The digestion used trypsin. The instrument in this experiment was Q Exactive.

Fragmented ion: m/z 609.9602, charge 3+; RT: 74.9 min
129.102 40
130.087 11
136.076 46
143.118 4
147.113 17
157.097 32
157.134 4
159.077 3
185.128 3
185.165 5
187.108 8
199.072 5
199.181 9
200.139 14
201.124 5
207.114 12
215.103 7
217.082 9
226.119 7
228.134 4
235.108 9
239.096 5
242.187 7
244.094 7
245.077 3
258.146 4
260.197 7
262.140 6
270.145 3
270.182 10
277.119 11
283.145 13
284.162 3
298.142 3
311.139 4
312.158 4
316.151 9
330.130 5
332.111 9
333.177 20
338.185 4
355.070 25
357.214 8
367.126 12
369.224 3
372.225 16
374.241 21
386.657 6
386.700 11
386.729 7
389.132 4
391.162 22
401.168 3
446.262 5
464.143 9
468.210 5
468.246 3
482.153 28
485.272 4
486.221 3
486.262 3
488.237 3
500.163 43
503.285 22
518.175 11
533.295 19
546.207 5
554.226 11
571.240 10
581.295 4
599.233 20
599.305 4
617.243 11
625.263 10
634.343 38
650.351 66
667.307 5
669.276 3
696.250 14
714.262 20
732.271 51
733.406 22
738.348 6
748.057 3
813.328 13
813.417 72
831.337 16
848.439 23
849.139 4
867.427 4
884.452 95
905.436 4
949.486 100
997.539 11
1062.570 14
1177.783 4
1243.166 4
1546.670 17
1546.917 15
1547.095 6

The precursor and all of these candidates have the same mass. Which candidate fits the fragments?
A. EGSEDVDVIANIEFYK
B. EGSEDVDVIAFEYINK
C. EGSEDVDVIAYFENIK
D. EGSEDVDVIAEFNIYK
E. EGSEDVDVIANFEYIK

Option: C; peptide: EGSEDVDVIAYFENIK. Matched fragment ions of the b and y series: 8 for A, 9 for B, 12 for C, 8 for D and 9 for E.

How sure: 95%
Interpreted peaks: 884.452 y7, 813.417 y6, 650.351 y5, 732.271 b7, 136.076 immonium Y, 500.163 b5-H2O, 129.102 y1-H2O, 391.162 int(FEN), 503.285 y4, 374.241 y3, 599.233 b6-H2O, 714.262 b7-H2O, 147.113 y1, 831.337 b8, 200.139 int(NI-CO), 283.145 int(YF-CO), 813.328 b8-H2O, 207.114 int(AY-CO), 617.243 b6, 518.175 b5, 554.226 int(YFEN), 997.539 y8, 130.087 y1-NH3, 277.119 int(FE), 235.108 int(AY), 332.111 int(SED), 217.082 int(SE), 357.214 y3-NH3, 187.108 int(DV-CO), 215.103 int(DV), 242.187 y2-H2O, 244.094 int(EN), 260.197 y2, 199.072 int(SE-H2O), 330.130 int(DVD), 157.134 int(IA-CO), 389.132 int(GSED), 867.427 y7-NH3, 485.272 y4-H2O, 311.139 int(YF), 228.134 int(NI), 245.077 int(ED), 486.262 y4-NH3, 159.077 a2, 185.128 int(IA)